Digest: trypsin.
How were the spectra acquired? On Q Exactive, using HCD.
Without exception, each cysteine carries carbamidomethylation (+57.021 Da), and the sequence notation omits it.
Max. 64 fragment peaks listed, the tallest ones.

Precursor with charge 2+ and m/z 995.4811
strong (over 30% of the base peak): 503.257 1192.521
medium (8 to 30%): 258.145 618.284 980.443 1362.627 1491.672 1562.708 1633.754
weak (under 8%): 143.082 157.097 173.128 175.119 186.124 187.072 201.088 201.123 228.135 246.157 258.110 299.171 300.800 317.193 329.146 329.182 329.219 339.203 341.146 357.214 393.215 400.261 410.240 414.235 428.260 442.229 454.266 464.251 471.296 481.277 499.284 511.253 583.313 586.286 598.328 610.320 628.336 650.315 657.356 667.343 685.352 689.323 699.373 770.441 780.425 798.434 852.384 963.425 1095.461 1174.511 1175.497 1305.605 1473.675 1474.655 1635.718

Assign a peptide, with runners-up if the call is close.
#1 SLGVAAEGIPDQYADGEAAR (confidence 99%)

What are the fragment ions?
175.12 (y1) | 246.16 (y2) | 317.19 (y3) | 503.26 (y5) | 618.28 (y6) | 689.32 (y7) | 852.38 (y8) | 980.44 (y9) | 1095.46 (y10) | 1192.52 (y11) | 1305.61 (y12) | 1362.63 (y13) | 1491.67 (y14) | 1562.71 (y15) | 1633.75 (y16) | 201.12 (b2) | 258.15 (b3) | 357.21 (b4) | 499.28 (b6) | 628.34 (b7) | 685.35 (b8) | 798.43 (b9) | 963.43 (y9-17) | 1174.51 (y11-18) | 1175.50 (y11-17) | 1474.66 (y14-17) | 339.20 (b4-18) | 410.24 (b5-18) | 481.28 (b6-18) | 610.32 (b7-18) | 667.34 (b8-18) | 780.43 (b9-18) | 173.13 (a2) | 329.22 (a4) | 657.36 (a8) | 770.44 (a9) | 143.08 (internal-AA) | 157.10 (internal-GV) | 187.07 (internal-EG) | 201.09 (internal-AE) | 228.14 (internal-GVA) | 258.11 (internal-AEG) | 299.17 (internal-GVAA) | 329.15 (internal-AAEG) | 341.15 (internal-PDQ)

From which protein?
Glycine N-methyltransferase (Gnmt, P13255), residues 10 to 29.

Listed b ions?
b2, b3, b4, b6, b7, b8 and b9.

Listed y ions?
y1, y2, y3, y5, y6, y7, y8, y9, y10, y11, y12, y13, y14, y15 and y16.